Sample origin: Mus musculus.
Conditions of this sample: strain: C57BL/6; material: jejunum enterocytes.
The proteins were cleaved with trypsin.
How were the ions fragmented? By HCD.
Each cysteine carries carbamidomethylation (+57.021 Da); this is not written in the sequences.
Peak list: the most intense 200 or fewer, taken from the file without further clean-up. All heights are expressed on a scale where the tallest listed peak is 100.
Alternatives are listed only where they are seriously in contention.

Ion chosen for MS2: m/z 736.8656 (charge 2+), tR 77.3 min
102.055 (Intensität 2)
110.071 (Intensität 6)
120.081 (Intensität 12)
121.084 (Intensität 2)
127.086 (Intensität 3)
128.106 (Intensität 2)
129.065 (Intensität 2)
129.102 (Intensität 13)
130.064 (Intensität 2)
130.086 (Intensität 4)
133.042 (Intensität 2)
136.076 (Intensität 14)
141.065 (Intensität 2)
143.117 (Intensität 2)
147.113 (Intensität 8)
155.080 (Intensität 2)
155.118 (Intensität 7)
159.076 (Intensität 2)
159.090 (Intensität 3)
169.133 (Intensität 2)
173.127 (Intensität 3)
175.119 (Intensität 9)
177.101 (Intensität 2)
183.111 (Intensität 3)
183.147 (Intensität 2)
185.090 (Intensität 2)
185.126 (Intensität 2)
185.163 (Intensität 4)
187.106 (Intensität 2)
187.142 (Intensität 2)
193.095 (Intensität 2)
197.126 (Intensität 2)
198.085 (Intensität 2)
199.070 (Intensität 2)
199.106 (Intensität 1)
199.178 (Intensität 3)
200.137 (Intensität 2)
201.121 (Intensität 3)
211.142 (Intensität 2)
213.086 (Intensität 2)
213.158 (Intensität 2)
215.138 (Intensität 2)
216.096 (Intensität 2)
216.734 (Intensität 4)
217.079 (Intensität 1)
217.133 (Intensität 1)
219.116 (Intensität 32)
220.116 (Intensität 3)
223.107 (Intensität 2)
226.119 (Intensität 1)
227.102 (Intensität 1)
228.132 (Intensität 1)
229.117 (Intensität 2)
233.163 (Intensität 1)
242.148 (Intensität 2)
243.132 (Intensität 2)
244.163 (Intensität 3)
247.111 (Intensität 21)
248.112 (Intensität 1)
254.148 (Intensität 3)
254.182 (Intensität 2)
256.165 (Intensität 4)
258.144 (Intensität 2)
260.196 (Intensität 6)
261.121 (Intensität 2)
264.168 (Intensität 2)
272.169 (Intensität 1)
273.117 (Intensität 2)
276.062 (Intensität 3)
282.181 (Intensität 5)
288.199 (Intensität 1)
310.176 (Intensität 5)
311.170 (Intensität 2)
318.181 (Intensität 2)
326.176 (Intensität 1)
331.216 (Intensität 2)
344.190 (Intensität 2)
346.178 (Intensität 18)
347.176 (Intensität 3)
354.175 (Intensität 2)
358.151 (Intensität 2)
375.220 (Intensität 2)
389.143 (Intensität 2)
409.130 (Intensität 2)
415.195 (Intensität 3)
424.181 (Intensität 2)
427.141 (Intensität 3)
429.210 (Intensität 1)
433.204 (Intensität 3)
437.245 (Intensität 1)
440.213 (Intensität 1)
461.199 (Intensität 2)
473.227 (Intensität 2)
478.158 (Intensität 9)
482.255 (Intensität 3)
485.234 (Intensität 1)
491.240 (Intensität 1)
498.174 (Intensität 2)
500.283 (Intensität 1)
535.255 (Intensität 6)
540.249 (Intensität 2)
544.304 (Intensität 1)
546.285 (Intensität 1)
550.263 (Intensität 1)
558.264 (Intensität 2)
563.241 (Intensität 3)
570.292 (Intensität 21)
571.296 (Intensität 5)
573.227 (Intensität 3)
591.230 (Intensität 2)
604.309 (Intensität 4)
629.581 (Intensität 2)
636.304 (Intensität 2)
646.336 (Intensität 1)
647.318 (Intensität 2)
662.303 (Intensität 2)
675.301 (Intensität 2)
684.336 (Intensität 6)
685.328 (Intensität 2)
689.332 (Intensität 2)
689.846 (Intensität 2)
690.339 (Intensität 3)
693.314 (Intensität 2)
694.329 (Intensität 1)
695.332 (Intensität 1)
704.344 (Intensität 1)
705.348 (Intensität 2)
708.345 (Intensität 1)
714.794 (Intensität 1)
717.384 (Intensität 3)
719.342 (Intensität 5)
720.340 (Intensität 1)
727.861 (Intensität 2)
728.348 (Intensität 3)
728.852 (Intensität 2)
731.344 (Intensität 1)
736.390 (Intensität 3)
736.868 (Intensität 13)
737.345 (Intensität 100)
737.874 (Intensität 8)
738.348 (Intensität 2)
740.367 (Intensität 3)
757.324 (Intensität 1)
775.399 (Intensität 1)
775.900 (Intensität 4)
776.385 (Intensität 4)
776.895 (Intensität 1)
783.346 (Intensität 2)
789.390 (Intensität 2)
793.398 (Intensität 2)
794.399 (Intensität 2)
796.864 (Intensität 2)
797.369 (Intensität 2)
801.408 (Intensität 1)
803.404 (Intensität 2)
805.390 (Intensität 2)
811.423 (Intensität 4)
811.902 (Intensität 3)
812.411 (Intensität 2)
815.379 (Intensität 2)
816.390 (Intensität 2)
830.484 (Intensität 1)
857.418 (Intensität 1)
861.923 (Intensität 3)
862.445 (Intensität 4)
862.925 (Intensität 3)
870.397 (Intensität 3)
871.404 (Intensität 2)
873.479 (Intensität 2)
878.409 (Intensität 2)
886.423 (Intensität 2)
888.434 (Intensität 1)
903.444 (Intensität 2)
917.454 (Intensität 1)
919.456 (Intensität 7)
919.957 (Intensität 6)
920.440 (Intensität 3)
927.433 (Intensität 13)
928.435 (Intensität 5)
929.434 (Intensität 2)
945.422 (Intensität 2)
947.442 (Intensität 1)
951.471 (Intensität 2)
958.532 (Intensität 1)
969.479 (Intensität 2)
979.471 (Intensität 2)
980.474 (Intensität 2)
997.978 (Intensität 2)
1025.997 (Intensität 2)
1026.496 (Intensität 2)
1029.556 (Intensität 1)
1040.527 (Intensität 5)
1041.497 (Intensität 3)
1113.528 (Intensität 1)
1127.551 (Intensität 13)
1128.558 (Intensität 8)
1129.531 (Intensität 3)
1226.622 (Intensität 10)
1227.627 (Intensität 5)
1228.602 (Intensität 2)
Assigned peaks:
  147.113 y1 +K
  310.176 y2 +Y
  570.292 y4 +PY
  684.336 y5 +N
  927.433 y7 +GW
  1040.527 y8 +I
  1127.551 y9 +S
  1226.622 y10 +V
  247.111 b2 +M(+15.99)V
  346.178 b3 +V
  789.390 b7
  903.444 b8 +N
  129.102 y1-H2O
  130.086 y1-NH3
  183.111 b2-CH4SO
  282.181 b3-CH4SO
  219.116 a2
  318.181 a3
  727.861 prec-H2O 2+
  728.348 prec-NH3 2+
  736.868 prec 2+
  173.127 internal-SI-CO
  187.106 internal-VS
  201.121 internal-SI
  258.144 internal-SIG
  261.121 internal-PY
  358.151 internal-GWN
  136.076 Y immonium
  159.090 W immonium
  248.112 b2 M+1
  571.296 y4 M+1
  728.852 prec-NH3 2+ M+1
  928.435 y7 M+1
  929.434 y7 M+2
  1128.558 y9 M+1
  1227.627 y10 M+1
Matches:
- M(+15.99)VVSIGWNPYYK: confident, 99%
Mods: oxidation on M1
Chemical formula: C70H101N15O18S
Theoretical neutral mass: 1471.7170 Da
Precursor error: -0.2 ppm
Matched intensity: 35%
Cleavages seen: 8 of 11
Protein: Riboflavin kinase (Rfk, Q8CFV9)
Observed mass: 1471.717 Da